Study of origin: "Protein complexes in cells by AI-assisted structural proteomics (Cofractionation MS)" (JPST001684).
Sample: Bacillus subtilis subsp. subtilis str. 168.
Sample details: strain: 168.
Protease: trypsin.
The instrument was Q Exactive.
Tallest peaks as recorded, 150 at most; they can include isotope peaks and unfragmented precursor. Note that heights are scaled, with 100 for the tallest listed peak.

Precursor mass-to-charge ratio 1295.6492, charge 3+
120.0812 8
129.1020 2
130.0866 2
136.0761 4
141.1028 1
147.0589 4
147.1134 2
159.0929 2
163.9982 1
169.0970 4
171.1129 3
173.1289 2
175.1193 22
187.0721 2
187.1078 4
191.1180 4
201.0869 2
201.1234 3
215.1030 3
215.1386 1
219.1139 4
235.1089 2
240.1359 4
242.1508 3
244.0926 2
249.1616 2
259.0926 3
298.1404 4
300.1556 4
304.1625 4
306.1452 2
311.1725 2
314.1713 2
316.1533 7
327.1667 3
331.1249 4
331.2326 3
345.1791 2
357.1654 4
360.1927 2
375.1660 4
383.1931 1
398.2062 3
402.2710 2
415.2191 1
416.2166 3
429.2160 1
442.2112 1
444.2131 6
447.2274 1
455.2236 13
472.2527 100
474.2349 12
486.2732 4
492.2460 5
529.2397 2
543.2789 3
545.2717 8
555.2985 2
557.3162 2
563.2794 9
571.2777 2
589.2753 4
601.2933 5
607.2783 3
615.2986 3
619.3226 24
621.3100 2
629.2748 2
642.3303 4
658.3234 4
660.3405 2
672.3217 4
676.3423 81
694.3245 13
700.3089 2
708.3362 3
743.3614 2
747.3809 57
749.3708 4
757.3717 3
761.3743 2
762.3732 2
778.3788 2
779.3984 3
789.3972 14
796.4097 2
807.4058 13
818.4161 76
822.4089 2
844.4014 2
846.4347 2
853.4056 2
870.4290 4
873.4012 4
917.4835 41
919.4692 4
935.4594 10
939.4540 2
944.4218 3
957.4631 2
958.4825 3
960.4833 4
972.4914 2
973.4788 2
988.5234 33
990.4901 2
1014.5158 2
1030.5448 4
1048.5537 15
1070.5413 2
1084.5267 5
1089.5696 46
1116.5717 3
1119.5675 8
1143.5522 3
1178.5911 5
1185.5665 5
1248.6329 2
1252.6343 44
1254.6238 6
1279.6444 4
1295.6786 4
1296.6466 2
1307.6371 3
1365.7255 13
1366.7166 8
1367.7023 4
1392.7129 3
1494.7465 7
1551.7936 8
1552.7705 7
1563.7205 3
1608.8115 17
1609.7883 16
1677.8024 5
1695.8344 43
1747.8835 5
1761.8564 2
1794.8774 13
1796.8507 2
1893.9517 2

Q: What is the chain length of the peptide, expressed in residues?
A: Number of residues: 38.

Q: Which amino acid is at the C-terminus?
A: Arginine, written R.

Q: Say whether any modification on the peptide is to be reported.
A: None.

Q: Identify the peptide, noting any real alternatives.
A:
- AFSSVAMIQLAEEEGLSLDVVSGGELYTAVAAGFPAER, 0.99

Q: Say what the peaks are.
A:
y1	175.12
y2	304.16
y4	472.25
y5	619.32
y6	676.34
y7	747.38
y8	818.42
y9	917.48
y10	988.52
y11	1089.57
y12	1252.63
y13	1365.73
y14	1494.75
y15	1551.79
y16	1608.81
y17	1695.83
y19	1893.95
y25²⁺	1254.62
b2	219.11
b3	306.15
b5	492.25
b6	563.28
b7	694.32
b8	807.41
b9	935.46
b10	1048.55
b12	1248.63
b15	1563.72
y4-NH3	455.22
y6-H2O	658.32
y17-H2O	1677.80
b4-H2O	375.17
b5-H2O	474.23
b6-H2O	545.27
b8-H2O	789.40
b10-H2O	1030.54
a2	191.12
PA-CO internal	141.10
PA internal	169.10
VA internal	171.11
LS-CO internal	173.13
EG internal	187.07
SV internal	187.11
AE internal	201.09
LS internal	201.12
DV internal	215.10
FS internal	235.11
IQ internal	242.15
GGE internal	244.09
EE internal	259.09
PAE internal	298.14
EGL internal	300.16
LAE internal	314.17
SLD internal	316.15
SGGE internal	331.12
SSVA internal	345.18
SLDV internal	415.22
MIQL internal	486.27
immonium F	120.08
immonium Y	136.08